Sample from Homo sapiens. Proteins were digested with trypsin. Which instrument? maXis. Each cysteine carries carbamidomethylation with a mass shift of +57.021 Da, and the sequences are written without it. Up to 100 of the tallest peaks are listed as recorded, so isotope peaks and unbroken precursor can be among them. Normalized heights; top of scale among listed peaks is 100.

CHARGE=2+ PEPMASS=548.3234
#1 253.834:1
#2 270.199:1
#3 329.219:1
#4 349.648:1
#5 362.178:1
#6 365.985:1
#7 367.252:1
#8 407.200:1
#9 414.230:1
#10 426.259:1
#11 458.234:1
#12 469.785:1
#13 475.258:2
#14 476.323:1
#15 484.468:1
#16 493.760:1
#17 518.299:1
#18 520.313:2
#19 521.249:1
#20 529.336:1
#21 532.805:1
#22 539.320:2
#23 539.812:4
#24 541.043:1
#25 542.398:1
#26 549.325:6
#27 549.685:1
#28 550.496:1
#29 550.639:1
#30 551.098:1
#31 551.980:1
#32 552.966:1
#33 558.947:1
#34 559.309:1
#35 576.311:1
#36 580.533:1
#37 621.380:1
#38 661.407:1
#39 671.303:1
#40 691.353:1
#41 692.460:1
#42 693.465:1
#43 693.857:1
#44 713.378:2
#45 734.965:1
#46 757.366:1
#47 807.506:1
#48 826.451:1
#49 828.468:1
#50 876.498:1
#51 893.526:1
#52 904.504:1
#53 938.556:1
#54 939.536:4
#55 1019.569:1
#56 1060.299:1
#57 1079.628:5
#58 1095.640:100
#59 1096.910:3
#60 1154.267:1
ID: LRLHTVNSR
Confidence in the match: 90%
Modified residues: none | Molecular formula: C46H82N18O13 | Matched intensity: 70% | Source protein: Zinc finger homeobox protein 3 (ZFHX3, Q15911) | Position in protein: 1055-1063
Peak identities:
y4-NH3: 458.234
y4: 475.258
precursor-H2O 2+: 539.320
precursor-NH3 2+: 539.812
y5: 576.311
b5: 621.380
y6: 713.378
y7: 826.451
b8-NH3: 904.504
precursor: 1095.640